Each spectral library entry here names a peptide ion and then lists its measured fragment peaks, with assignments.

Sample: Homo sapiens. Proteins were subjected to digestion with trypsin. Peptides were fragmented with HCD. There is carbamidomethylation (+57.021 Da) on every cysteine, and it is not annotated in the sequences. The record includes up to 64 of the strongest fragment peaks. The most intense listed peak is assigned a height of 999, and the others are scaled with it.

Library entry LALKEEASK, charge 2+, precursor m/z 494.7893
110.071 167
129.102 999 y1-H2O
130.086 304 y1-NH3
143.117 94
147.112 311 y1
157.133 680 a2
173.092 55
175.118 333
185.128 522 b2
197.128 51
204.134 135
209.139 212
215.138 360
216.134 93 y2-H2O
234.144 226 y2
237.134 123
240.133 54
242.186 153 int. LK
243.133 204
288.202 50
305.181 253 y3
330.129 75 int. EEA
337.670 84 y6-NH3 2+
346.184 233 y6 2+
372.726 403
399.149 60
402.725 366 y7 2+
416.213 67 y4-H2O
417.161 50 int. EEAS
434.223 244 y4
437.247 98
438.244 545 y8 2+
442.265 51 int. ALKE
448.254 123
458.222 105 int. KEEA
484.784 51
485.278 68
486.219 56
500.269 49 int. LKEE
527.244 74
528.325 98
545.255 254 y5-H2O
555.349 62 b5
563.265 733 y5
571.307 131
642.345 75
656.382 97
658.337 56
673.348 104 y6-H2O
684.390 60 b6
691.360 847 y6
699.376 87
702.424 50
727.419 347
744.440 114
750.376 92
755.427 69 b7
784.465 58
786.427 60 y7-H2O
804.444 723 y7
812.459 79
830.474 55
856.461 183
875.480 405 y8
Reliability: confident

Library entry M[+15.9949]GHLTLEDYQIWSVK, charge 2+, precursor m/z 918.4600
110.072 400 imm. H
129.102 121 y1-H2O
130.065 167
130.086 114 y1-NH3
136.076 125 imm. Y
147.113 239 y1
159.092 235 imm. W
223.156 172 int. HL-CO
246.182 175 y2
251.151 237 int. HL
260.115 98
278.125 321 b3-CH4SO
324.113 98 b3-H2O
333.215 510 y3
342.125 797 b3
355.175 53
391.210 191 b4-CH4SO
407.155 54 int. DYQ
427.215 464 a4
447.258 293
455.209 384 b4
492.258 128 b5-CH4SO
509.991 102
519.294 648 y4
538.246 203 b5-H2O
556.258 304 b5
602.771 169 b10 2+
605.344 50 b6-CH4SO
632.376 177 y5
651.327 118 b6-H2O
669.338 148 b6
690.360 295
760.435 107 y6
774.249 126
777.387 132
786.858 58 b13-H2O 2+
798.380 150 b7
807.419 116 y13-H2O 2+
816.428 484 y13 2+
819.402 999
863.416 54
872.941 57
877.463 72
877.957 122
886.459 439 precursor-CH4SO 2+
909.450 196 precursor-H2O 2+
909.953 321 precursor-H2O 2+ isotope
913.414 313 b8
923.502 266 y7
932.488 645
1038.529 248 y8
1045.575 336
1076.469 128 b9
1140.531 108 b10-CH4SO
1167.575 388 y9
1168.565 202
1204.534 350 b10
1253.617 134 b11-CH4SO
1280.666 445 y10
1317.626 268 b11
1381.707 990 y11
1443.690 50
1494.789 390 y12
1504.697 52
Reliability: confident

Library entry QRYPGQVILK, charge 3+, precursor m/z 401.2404
129.103 170 y1-H2O
130.087 150 y1-NH3
136.076 105 imm. Y
147.113 311 y1
157.134 113
169.061 53
169.134 43
175.120 58
185.130 77
185.165 38 int. VI-CO
187.072 183
187.145 49 y3 2+
199.181 39
213.160 46 int. VI
224.618 43 b3 2+
236.678 39 y4 2+
242.186 38 y2-H2O
250.635 167
251.644 999
252.644 51
254.151 178
260.197 270 y2
264.633 87 b4-NH3 2+
268.140 95 b2-NH3
270.145 53
282.145 45
285.167 99 b2
291.703 42
293.145 55 b5-NH3 2+
300.156 75
301.164 49
301.657 152 b5 2+
306.160 89
310.170 63
351.688 50
356.681 58 b6-H2O 2+
357.175 92 b6-NH3 2+
365.686 88 b6 2+
373.281 262 y3
377.745 57 y7 2+
385.243 78
389.562 61
392.197 45
395.237 292 precursor-H2O 3+
395.570 318 precursor-NH3 3+
405.230 79
406.217 47 b7-H2O 2+
406.711 40 b7-NH3 2+
431.205 264 b3-NH3
448.231 226 b3
472.351 326 y4
502.282 781
504.279 77
537.328 48 y9 2+
583.384 68 y5-NH3
585.277 90 b5-NH3
592.844 219
600.407 82 y5
602.304 163 b5
617.354 79
657.427 81 y6
701.374 42
713.338 70 b6-NH3
730.366 86 b6
Reliability: confident

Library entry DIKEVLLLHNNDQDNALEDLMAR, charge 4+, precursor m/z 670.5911
120.081 28
129.102 122
157.133 28 int. AL-CO
175.119 89 y1
185.128 26 int. AL
201.124 102 a2
215.139 52 int. LE-CO
229.118 29 b2
230.077 48 int. ND
243.134 51 int. LE
246.157 99 y2
263.139 32
340.150 26 int. LED-H2O
357.212 34 b3
358.159 41 int. LED
360.168 24 y3-NH3
377.197 212 y3
424.222 43 y7 2+
470.296 37 int. IKEV
486.255 55 b4
490.280 318 y4
567.302 25
570.239 43
573.295 48
583.378 37
585.325 102 b5
605.308 551 y5
605.968 26
611.643 148 b16 3+
645.364 43 b11 2+
696.461 25
698.410 103 b6
702.878 130 b12 2+
710.370 26
711.390 77
716.338 124 y6-H2O
734.349 999 y6
758.390 36 b13-NH3 2+
766.905 90 b13 2+
794.396 31
802.900 43
811.489 32 b7
815.904 55 b14-NH3 2+
824.420 182 b14 2+
838.311 25
847.434 385 y7
850.917 26
859.444 33
867.433 29
872.933 75 b15-NH3 2+
881.442 193 b15 2+
894.445 32
902.949 35
908.447 84 b16-NH3 2+
916.959 203 b16 2+
919.484 44
924.571 41 b8
950.431 24
1022.422 25
1061.622 25
1063.507 25
1064.477 25
1096.022 26
1405.705 25
Reliability: confident

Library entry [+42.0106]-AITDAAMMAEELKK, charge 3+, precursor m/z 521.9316
120.080 54
127.086 37
128.107 140
129.102 379 y1-H2O
130.086 73 y1-NH3
147.112 133 y1
153.138 41
159.076 42 int. DA-CO
171.076 81
173.092 40 int. AE-CO
175.090 67 int. AM-CO
175.118 38
181.133 86
183.149 50
187.071 74 int. DA
187.107 127
189.087 120 int. TD-CO
199.144 999 a2
201.086 125 int. AE
203.084 65 int. AM
209.128 58 b2-H2O
215.138 46 int. IT
217.081 470 int. TD
219.149 44
227.138 200 b2
235.093 43
242.186 133 int. LK
257.197 48 y2-H2O
258.108 116 int. DAA
259.092 86 int. EE
270.108 51 int. TDA-H2O
275.207 260 y2
288.118 522 int. TDA
328.186 51 b3
330.129 254 int. AEE
332.126 67 int. MAE
334.124 37 int. AMM
341.144 50
359.155 229 int. TDAA
372.175 46 int. EEL
388.291 171 y3
401.202 44 int. ITDA
425.202 61 b4-H2O
431.247 65
443.212 368 b4
458.271 478
461.168 131 int. MAEE
490.195 44
496.239 68 b5-H2O
499.322 45 y4-H2O
514.249 346 b5
517.333 137 y4
546.258 45
553.277 78
567.276 53 b6-H2O
574.252 61
585.286 202 b6
628.364 43 y5-H2O
646.375 171 y5
717.412 450 y6
848.452 425 y7
979.492 232 y8
1050.529 135 y9
1121.566 77 y10
Reliability: confident